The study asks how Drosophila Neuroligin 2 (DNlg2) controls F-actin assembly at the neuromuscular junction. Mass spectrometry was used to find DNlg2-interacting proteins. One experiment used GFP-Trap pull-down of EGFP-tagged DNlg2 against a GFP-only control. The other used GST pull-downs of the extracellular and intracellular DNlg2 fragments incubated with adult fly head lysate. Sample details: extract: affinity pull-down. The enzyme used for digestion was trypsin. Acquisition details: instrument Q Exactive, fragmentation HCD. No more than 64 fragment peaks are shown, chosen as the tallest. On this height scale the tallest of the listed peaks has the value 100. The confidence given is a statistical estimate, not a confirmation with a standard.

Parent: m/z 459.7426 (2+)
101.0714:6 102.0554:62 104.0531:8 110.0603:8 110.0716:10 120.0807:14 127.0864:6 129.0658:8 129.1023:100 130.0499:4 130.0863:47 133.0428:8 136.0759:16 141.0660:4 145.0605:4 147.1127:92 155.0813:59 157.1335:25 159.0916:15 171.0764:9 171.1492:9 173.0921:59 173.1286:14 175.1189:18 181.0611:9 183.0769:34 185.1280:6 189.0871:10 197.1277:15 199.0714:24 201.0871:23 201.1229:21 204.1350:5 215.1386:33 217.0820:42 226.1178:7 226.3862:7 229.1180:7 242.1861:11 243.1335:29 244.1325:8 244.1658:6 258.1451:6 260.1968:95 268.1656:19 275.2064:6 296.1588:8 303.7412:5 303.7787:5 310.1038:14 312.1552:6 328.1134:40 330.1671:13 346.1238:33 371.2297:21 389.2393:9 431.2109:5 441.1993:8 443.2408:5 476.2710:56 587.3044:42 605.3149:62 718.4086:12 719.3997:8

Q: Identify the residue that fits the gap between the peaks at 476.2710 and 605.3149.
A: Here the gap is 129.0439, a match for glutamate (E) with its residue mass of 129.0426.

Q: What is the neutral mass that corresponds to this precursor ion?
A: A neutral mass of 917.471 Da follows from (m/z − 1.00728) × 2.

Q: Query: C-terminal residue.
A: Lysine (K)

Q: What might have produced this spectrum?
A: EAIESELK
Assignment confidence: 99%

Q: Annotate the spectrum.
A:
102.0554 → a1
129.1023 → y1-H2O
130.0863 → y1-NH3
147.1127 → y1
157.1335 → AI-CO internal
173.0921 → a2
183.0769 → b2-H2O
185.1280 → AI internal
189.0871 → ES-CO internal
199.0714 → ES-H2O internal
201.0871 → b2
215.1386 → IE-CO internal
217.0820 → ES internal
242.1861 → y2-H2O
243.1335 → IE internal
260.1968 → y2
296.1588 → b3-H2O
312.1552 → IES-H2O internal
328.1134 → ESE-H2O internal
330.1671 → IES internal
346.1238 → ESE internal
371.2297 → y3-H2O
389.2393 → y3
476.2710 → y4
587.3044 → y5-H2O
605.3149 → y5